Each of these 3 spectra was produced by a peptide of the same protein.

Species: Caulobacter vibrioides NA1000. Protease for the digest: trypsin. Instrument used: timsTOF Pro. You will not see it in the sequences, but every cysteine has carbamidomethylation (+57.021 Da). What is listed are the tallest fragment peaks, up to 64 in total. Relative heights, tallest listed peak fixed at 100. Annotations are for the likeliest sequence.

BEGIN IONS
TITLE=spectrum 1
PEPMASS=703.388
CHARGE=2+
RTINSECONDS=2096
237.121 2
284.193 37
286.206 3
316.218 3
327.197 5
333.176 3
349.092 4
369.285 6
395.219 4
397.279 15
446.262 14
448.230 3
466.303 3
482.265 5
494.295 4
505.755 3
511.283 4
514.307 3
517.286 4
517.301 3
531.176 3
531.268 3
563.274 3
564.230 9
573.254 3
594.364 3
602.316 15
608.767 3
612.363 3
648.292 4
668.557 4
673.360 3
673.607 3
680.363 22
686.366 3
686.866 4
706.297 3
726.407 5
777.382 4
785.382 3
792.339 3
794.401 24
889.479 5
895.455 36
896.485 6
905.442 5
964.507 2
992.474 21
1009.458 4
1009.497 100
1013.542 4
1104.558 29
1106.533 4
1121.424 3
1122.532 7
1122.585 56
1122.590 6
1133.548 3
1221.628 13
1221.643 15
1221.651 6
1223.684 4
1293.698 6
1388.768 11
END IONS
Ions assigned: 284.193: b3+; 333.176: y3+; 369.285: a4+; 397.279: b4+; 446.262: y4+; 448.230: y8++; 494.295: b5-NH3+; 517.301: y5+; 594.364: b6-H2O+; 602.316: y11-H2O++; 612.363: b6+; 680.363: y6+; 726.407: b7+; 777.382: y7-NH3+; 794.401: y7+; 889.479: b8+; 895.455: y8+; 992.474: y9-NH3+; 1009.497: y9+; 1104.558: y10-H2O+; 1122.585: y10+; 1221.651: y11+
Peptide: LAVINTNYALDAK
How sure: secure

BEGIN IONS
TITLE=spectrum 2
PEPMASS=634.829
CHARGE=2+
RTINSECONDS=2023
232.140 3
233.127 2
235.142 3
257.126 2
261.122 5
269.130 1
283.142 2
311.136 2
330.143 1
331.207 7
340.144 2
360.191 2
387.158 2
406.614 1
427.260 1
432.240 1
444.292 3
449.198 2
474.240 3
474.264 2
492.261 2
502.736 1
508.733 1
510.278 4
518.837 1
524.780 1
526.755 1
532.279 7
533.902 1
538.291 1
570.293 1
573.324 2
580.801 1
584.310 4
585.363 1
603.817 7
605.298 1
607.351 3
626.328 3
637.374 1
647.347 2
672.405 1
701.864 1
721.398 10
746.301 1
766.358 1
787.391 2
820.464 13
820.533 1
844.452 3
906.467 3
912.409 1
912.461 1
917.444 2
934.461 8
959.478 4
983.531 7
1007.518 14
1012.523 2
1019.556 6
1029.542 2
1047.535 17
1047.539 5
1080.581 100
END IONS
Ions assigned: 232.140: y2+; 233.127: internal PY-CO; 261.122: internal PY; 331.207: y3+; 360.191: internal PYV; 427.260: y4-NH3+; 444.292: y4+; 449.198: b4+; 492.261: y8++; 532.279: y9-NH3++; 584.310: y10++; 607.351: y5+; 626.328: precursor-NH3++; 721.398: y6+; 820.464: y7+; 983.531: y8+; 1080.581: y9+
Peptide: TSPYVNYLVGR
How sure: secure

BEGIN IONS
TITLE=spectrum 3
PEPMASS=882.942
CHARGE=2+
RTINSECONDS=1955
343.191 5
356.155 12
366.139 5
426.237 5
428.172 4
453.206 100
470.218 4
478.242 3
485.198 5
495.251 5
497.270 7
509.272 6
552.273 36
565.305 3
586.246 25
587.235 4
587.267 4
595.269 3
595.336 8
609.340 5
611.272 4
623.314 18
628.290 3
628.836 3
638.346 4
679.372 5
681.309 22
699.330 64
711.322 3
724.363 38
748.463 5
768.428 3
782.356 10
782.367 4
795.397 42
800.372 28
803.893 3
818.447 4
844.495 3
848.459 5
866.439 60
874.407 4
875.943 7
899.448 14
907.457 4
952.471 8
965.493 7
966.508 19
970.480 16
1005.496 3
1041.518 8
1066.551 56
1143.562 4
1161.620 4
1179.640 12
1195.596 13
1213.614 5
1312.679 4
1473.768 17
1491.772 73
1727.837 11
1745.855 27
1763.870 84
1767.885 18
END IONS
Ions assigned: 356.155: y3+; 453.206: y4+; 485.198: b5+; 552.273: y5+; 586.246: b6+; 623.314: y6+; 681.309: b7-H2O+; 699.330: b7+; 724.363: y7+; 782.367: b8-H2O+; 795.397: y8+; 800.372: b8+; 803.893: y16++; 866.439: y9+; 899.448: b9+; 952.471: b10-H2O+; 965.493: y10+; 970.480: b10+; 1041.518: b11+; 1066.551: y11+; 1161.620: y12-H2O+; 1179.640: y12+; 1195.596: b13-H2O+; 1213.614: b13+; 1312.679: b14+; 1473.768: y15-H2O+; 1491.772: y15+
Peptide: ASDPNTLTVAATAVPHAE
How sure: secure

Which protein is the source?
Lipoprotein (CCNA_02747, A0A0H3CD03).

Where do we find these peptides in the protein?
ASDPNTLTVAATAVPHAE (29-46), LAVINTNYALDAK (197-209), TSPYVNYLVGR (223-233).

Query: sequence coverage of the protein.
In residues: 42 of 270, or 16%.